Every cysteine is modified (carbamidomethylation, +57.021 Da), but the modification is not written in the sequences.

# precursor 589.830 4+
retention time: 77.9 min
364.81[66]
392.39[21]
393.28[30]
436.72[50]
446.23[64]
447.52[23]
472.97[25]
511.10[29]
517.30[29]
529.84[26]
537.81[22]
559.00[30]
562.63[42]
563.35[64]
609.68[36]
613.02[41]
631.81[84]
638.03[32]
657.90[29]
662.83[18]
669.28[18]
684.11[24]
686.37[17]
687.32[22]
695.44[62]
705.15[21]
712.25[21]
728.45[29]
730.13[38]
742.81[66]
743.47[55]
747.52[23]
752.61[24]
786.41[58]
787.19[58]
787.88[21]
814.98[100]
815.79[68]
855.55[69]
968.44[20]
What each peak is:
364.81  y7++
392.39  b9++
393.28  y8++
446.23  y4+
517.30  y5+
613.02  b13++
638.03  b20+++
669.28  b14++
695.44  y13++
728.45  y7+
786.41  b16++
787.88  y15++
814.98  b17++
Rank 1: VAKASAALAALEKLFSGPNAANNK
Probability correct: 99%
Intensity explained: 36%
Cleavages seen: 8 of 23
Protein: Spermatid perinuclear RNA-binding protein (STRBP, Q96SI9)
Location: 561-584
Taxon: Homo sapiens
Precursor neutral mass: 2355.291 Da

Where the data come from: The sample was taken from Homo sapiens. Conditions of this sample: material: cultured cells; health: colorectal cancer; mixed cell lines: SW480 (non-metastatic) and SW620 (metastatic). Proteins were digested with trypsin. Instrument used: LTQ Orbitrap Velos. Fragment m/z values are accurate only to about 0.5.